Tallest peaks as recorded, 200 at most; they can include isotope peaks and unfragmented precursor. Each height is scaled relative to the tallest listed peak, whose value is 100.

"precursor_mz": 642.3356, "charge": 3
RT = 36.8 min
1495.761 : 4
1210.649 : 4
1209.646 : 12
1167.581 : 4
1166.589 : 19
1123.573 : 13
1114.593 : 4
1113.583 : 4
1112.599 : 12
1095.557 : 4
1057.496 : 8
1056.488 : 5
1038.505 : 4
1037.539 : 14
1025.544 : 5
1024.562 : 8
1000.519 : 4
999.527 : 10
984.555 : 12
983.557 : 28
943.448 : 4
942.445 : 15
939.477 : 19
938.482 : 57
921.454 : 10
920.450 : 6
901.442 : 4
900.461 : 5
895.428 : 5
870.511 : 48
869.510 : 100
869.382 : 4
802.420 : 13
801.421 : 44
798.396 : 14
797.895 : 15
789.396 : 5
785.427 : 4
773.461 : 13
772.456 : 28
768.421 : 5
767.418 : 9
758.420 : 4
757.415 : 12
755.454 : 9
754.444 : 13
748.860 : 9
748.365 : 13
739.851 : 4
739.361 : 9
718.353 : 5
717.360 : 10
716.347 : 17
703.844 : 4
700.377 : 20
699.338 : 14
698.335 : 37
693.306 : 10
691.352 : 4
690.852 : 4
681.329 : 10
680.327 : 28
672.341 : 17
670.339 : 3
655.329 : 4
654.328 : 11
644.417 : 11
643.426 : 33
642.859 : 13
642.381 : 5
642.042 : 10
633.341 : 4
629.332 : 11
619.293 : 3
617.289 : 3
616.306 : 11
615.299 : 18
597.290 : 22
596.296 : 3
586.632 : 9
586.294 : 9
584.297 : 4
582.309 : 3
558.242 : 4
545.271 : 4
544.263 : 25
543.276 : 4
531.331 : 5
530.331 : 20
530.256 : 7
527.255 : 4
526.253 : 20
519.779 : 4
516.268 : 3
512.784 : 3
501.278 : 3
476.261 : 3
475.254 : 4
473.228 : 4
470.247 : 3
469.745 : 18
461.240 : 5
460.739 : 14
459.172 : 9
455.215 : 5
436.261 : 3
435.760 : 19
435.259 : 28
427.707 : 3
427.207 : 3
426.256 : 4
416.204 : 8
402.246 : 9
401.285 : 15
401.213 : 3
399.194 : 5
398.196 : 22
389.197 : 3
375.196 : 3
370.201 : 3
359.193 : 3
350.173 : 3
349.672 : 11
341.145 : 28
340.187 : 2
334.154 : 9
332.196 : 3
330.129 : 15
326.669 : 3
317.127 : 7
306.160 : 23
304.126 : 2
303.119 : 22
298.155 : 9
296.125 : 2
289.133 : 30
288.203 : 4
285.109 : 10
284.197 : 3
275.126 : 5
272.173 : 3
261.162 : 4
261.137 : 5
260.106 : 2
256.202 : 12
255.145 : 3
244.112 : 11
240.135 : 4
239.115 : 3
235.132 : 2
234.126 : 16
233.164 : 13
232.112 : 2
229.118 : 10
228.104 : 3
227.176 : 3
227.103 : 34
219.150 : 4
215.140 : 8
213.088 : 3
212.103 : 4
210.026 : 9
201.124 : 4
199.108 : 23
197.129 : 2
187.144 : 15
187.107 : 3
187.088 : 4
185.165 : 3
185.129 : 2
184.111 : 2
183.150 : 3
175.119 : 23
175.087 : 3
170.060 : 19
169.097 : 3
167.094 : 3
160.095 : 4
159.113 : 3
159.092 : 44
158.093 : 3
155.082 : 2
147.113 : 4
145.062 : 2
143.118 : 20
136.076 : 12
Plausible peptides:
* [+27.9949]-HHLGAATPENPEIELLR - fairly confident
Modifications: formylation on the N-terminus; Intensity explained: 39%; Species: Homo sapiens; Measured neutral mass: 1923.985 Da
Assigned peaks:
* 158.093 = y1-NH3
* 175.119 = y1
* 275.126 = a2
* 285.109 = b2-H2O
* 288.203 = y2
* 303.119 = b2
* 304.126 = b2 isotope
* 340.187 = internal PEI
* 341.145 = internal PEN
* 349.672 = b7-H2O^2+
* 350.173 = b7-H2O^2+ isotope
* 398.196 = b3-H2O
* 401.285 = y3
* 416.204 = b3
* 426.256 = y7-H2O^2+
* 435.259 = y7^2+
* 435.760 = y7^2+ isotope
* 436.261 = y7^2+ 2nd isotope
* 455.215 = b4-H2O
* 473.228 = b4
* 516.268 = a5
* 526.253 = b5-H2O
* 527.255 = b5-H2O isotope
* 530.331 = y4
* 531.331 = y4 isotope
* 544.263 = b5
* 545.271 = b5 isotope
* 597.290 = b6-H2O
* 615.299 = b6
* 616.306 = b6 isotope
* 680.327 = internal PENPEI
* 681.329 = internal PENPEI isotope
* 698.335 = b13^2+
* 716.347 = b7
* 754.444 = y6-H2O
* 755.454 = y6-H2O isotope
* 772.456 = y6
* 773.461 = y6 isotope
* 869.510 = y7
* 870.511 = y7 isotope
* 942.445 = b9
* 943.448 = b9 isotope
* 983.557 = y8
* 984.555 = y8 isotope
* 1056.488 = b10
* 1095.557 = y9-NH3
* 1112.599 = y9
* 1209.646 = y10
* 1210.649 = y10 isotope

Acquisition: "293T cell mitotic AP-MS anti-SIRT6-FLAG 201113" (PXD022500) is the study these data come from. Sample organism: Homo sapiens. The sample: strain: HEK293T; material: cells; treatment: paclitaxel (mitotic arrest); time: mitosis; medium: DMEM with 10% fetal bovine serum; extract: anti-FLAG immunoprecipitation, in-gel digest. The peptides come from proteins digested with trypsin. For these measurements the instrument was Q Exactive HF and fragmentation was done by HCD.